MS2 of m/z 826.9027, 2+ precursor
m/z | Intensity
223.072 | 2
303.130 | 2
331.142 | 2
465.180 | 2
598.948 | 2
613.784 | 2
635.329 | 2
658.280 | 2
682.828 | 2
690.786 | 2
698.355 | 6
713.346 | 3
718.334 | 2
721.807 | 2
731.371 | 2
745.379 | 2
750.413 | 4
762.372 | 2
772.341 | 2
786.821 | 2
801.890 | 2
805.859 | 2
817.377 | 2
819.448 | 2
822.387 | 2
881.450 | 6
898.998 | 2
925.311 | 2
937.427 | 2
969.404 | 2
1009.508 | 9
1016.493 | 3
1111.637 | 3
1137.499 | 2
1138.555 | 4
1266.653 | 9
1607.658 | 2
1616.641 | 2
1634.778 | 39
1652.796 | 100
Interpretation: EQEKEQMLAYLDR
ID confidence: 0.99
Mods: none
Cleavages seen: 7 of 12
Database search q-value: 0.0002
From protein: Cilia- and flagella-associated protein 45 (Cfap45, Q9D9U9)
Protein's organism: Mus musculus
Peak labels: 698.355 -> y(11)++; 750.413 -> y(6); 762.372 -> y(12)++; 772.341 -> b(6); 881.450 -> y(7); 1009.508 -> y(8); 1138.555 -> y(9); 1266.653 -> y(10); 1652.796 -> parent

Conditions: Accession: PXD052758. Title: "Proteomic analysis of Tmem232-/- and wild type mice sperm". Sample origin: Mus musculus. Sample conditions: material: sperm from caudal epididymis; time: 8 weeks old; multiplexed genotypes: Tmem232 knockout and wild type. The protease here was trypsin. Mass spectrometer used: timsTOF Pro. Where isotope peaks gave a fragment's charge, it was converted to its singly charged m/z.